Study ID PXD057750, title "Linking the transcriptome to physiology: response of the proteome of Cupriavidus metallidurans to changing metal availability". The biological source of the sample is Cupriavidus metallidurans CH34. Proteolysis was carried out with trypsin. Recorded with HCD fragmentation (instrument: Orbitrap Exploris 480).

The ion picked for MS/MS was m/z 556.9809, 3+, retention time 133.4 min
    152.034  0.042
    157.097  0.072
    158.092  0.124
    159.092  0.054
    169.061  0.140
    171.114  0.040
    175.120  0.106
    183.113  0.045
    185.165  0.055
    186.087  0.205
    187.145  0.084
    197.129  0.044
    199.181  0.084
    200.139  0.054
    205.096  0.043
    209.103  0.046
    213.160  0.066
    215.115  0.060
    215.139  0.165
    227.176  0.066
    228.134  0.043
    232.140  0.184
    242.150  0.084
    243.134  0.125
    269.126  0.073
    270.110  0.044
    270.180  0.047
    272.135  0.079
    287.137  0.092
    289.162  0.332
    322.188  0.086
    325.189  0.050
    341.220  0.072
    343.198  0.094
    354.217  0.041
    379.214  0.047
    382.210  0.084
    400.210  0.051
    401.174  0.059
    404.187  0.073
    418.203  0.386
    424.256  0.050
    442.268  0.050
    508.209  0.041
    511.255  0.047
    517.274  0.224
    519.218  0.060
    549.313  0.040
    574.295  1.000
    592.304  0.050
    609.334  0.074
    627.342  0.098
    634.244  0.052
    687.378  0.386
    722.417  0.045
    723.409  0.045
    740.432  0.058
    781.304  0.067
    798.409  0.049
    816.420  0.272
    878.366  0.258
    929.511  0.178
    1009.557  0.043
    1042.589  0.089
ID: GQTLQVLLELGVEGGR (high, 99%)
Modified residues: none
Bond coverage: 12 of 15
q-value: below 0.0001
Protein: Enzyme (Rmet_4770, Q1LDZ4)
Location: 163-178
Taxon: Cupriavidus metallidurans
Neutral mass: 1667.921 Da
Order not fixed by the main ion series: G1-Q2, L4-V6
Interpreted peaks: GV internal = 157.097, a2 = 158.092, b2-NH3 = 169.061, LG internal = 171.114, y1 = 175.120, VL-CO internal = 185.165, b2 = 186.087, TL-CO internal = 187.145, TL-H2O internal = 197.129, LL-CO internal = 199.181, QV-CO internal = 200.139, VL internal = 213.160, y2-NH3 = 215.115, TL internal = 215.139, LL internal = 227.176, QV internal = 228.134, y2 = 232.140, LQ internal = 242.150, LE internal = 243.134, b3-H2O = 269.126, b3-NH3 = 270.110, LGV internal = 270.180, y3-NH3 = 272.135, b3 = 287.137, y3 = 289.162, QTL-H2O internal = 325.189, LQV internal = 341.220, QTL internal = 343.198, b4-H2O = 382.210, y4-NH3 = 401.174, y4 = 418.203, TLQV internal = 442.268, b5-NH3 = 511.255, y5 = 517.274, y6 = 574.295, b6-H2O = 609.334, b6 = 627.342, y7 = 687.378, b7-H2O = 722.417, b7-NH3 = 723.409, b7 = 740.432, y8-H2O = 798.409, y8 = 816.420, y9 = 929.511, y10 = 1042.589